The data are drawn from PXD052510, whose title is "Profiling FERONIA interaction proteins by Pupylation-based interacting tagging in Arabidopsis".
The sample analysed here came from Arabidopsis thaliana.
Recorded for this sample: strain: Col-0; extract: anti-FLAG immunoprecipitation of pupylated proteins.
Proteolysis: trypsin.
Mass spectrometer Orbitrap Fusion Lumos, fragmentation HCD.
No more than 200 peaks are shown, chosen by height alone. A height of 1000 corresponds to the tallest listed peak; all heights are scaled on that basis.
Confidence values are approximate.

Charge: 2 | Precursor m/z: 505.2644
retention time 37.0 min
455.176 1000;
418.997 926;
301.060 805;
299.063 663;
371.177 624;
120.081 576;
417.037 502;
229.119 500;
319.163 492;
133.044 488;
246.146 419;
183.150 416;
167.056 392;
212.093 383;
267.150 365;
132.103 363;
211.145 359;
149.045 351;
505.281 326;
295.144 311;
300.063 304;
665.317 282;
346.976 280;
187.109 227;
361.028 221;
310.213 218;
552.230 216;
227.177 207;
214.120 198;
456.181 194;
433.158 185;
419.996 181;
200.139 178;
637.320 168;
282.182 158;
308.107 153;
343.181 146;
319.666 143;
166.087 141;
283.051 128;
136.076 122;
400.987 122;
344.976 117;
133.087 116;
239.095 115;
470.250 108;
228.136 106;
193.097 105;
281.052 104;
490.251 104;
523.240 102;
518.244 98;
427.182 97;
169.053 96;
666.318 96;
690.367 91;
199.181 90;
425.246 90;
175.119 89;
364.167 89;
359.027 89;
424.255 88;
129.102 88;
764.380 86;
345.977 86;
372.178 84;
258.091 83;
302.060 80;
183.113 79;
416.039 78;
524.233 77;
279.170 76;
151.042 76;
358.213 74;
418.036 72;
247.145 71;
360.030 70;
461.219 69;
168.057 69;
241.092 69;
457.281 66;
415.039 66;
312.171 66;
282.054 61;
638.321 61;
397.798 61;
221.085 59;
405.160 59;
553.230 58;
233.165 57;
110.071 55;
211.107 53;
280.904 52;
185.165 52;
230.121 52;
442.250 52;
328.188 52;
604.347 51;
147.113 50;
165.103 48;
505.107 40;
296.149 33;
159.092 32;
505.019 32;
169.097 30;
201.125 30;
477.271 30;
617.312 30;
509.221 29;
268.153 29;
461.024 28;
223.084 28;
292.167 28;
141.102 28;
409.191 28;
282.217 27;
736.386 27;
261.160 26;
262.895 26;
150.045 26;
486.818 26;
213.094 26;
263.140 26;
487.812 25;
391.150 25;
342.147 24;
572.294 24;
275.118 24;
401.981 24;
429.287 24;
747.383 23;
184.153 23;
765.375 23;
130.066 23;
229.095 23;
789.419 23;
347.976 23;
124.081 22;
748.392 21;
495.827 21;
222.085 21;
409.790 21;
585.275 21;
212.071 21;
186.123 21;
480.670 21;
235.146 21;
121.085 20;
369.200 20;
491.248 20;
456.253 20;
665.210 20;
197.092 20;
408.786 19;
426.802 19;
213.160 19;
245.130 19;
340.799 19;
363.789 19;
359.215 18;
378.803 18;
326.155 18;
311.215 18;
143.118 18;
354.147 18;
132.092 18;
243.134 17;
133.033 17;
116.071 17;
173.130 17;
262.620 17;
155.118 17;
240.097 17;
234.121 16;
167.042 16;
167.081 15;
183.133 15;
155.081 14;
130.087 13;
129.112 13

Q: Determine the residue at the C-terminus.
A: Leucine or isoleucine (L/I).

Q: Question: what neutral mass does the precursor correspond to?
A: 1008.514 Da, obtained as 2 × (m/z − 1.00728).

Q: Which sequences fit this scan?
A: FFC(cam)PIVNL - 0.98

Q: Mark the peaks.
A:
ion	m/z
immonium F	120.081
immonium F isotope	121.085
y_1	132.103
immonium C(cam)	133.044
y_2-H2O	228.136
y_2-NH3	229.119
y_2-NH3 isotope	230.121
y_2	246.146
a_2	267.150
a_2 isotope	268.153
b_2	295.144
b_2 isotope	296.149
internal PIV	310.213
internal PIV isotope	311.215
y_3-NH3	328.188
internal C(cam)PI	371.177
internal C(cam)PI isotope	372.178
internal FC(cam)P	405.160
internal PIVN	424.255
a_3	427.182
b_3	455.176
b_3 isotope	456.181
internal FC(cam)PI	518.244
a_4	524.233
b_4	552.230
b_4 isotope	553.230
a_5	637.320
a_5 isotope	638.321
b_5	665.317
b_5 isotope	666.318
a_6	736.386
b_6	764.380

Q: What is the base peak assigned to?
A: The annotation at m/z 455.176 is b_3, which stands for the first 3 residues (FFC), charge 1+.